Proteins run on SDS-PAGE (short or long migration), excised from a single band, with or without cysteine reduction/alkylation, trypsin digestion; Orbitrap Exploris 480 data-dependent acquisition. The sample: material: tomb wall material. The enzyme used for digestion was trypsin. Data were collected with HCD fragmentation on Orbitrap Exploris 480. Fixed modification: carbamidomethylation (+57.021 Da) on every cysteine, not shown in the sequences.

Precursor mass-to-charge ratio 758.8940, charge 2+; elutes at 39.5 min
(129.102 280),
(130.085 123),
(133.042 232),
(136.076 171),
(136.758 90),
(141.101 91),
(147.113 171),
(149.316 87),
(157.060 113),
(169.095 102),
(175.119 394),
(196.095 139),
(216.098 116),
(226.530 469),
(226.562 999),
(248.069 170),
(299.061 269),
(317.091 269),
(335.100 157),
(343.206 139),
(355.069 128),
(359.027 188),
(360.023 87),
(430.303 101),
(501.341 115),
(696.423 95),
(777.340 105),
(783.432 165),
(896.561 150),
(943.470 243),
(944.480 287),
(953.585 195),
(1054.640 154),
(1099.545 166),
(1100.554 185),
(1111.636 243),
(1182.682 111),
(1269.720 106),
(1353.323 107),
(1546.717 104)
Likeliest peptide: CSSAGTGPAQVAVAIK (very high)
Formula: C63H109N19O22S | Monoisotopic mass: 1515.7715 Da | Matched intensity: 35% | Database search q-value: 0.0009 | Observed mass: 1515.773 Da
Ions assigned: 129.102 [y1-H2O], 130.085 [y1-NH3], 133.042 [a1], 147.113 [y1], 216.098 [internal-SAG], 248.069 [b2], 317.091 [b3-H2O], 335.100 [b3], 430.303 [y4], 501.341 [y5], 896.561 [y9], 953.585 [y10], 1054.640 [y11], 1111.636 [y12], 1182.682 [y13], 1269.720 [y14]